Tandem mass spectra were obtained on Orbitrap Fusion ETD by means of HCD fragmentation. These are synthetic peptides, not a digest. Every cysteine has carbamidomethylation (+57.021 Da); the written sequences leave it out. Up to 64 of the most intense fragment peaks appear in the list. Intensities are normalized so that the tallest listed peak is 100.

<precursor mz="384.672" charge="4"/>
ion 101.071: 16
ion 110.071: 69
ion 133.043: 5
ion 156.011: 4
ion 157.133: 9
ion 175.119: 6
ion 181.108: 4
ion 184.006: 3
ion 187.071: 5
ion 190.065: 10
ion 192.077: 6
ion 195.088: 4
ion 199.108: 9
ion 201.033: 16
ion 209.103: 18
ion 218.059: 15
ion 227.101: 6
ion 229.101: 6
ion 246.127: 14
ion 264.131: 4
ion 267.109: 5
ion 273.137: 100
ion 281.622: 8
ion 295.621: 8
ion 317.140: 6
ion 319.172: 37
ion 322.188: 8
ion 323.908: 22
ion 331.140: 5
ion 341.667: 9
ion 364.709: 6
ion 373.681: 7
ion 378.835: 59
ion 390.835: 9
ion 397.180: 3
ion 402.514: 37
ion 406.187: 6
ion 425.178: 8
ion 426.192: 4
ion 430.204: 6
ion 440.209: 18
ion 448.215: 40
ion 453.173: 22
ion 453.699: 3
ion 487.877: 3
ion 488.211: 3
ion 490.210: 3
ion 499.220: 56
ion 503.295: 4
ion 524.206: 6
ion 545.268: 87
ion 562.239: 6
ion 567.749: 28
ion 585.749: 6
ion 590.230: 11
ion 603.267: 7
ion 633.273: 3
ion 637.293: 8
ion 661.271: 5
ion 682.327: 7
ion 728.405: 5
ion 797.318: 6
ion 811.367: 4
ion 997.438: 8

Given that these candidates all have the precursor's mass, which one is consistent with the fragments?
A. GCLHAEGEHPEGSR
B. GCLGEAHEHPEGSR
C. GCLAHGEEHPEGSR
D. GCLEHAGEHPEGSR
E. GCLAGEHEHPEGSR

C, namely GCLAHGEEHPEGSR.

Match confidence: firm
Annotation: 110.07 immonium H, 133.04 immonium C(cam), 175.12 y(1), 181.11 int(AH-CO), 187.07 int(GE), 190.07 a(2), 195.09 int(HG), 199.11 int(PE-CO), 209.10 int(AH), 218.06 b(2), 227.10 int(PE), 264.13 y(5)-H2O²⁺, 267.11 int(EH), 273.14 y(5)²⁺, 319.17 y(3), 322.19 int(LAH), 331.14 b(3), 341.67 y(6)²⁺, 378.84 y(10)³⁺, 397.18 y(7)-H2O²⁺, 402.51 y(11)³⁺, 406.19 y(7)²⁺, 430.20 y(4)-H2O, 440.21 y(12)³⁺, 448.22 y(4), 453.17 int(HGEE), 490.21 y(9)-H2O²⁺, 499.22 y(9)²⁺, 545.27 y(5), 567.75 y(10)²⁺, 603.27 y(11)²⁺, 682.33 y(6), 811.37 y(7), 997.44 y(9)